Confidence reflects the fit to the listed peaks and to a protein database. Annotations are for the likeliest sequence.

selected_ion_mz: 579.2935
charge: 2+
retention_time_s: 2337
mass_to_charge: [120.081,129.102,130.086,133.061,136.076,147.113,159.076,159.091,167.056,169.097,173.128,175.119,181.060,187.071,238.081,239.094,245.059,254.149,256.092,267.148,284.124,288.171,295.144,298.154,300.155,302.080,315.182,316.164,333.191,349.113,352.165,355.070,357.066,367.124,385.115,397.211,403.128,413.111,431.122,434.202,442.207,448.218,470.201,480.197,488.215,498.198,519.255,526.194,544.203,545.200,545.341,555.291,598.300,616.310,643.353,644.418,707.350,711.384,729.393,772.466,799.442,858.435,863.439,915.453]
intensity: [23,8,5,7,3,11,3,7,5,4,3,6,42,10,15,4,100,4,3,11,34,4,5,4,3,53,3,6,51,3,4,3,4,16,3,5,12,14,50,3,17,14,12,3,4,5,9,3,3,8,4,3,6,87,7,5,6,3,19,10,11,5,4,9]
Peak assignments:
immonium F 120.08
y1 175.12
a2 267.15
b2 295.14
b3 352.17
y7-CH4SO 643.35
y7 707.35
y9-CH4SO 799.44
y9 863.44
Putative IDs:
- FFGVGTGM[Oxidation]GLR [good]
Molecular formula: C52H80N14O14S
Monoisotopic mass: 1156.5699 Da
Intensity explained: 9%
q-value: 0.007
Measured neutral mass: 1156.572 Da
Order not shown by the fragments: G5-L10

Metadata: Peptides were generated by digestion with trypsin. The fragmentation method was HCD, and the measurements were made on Q Exactive.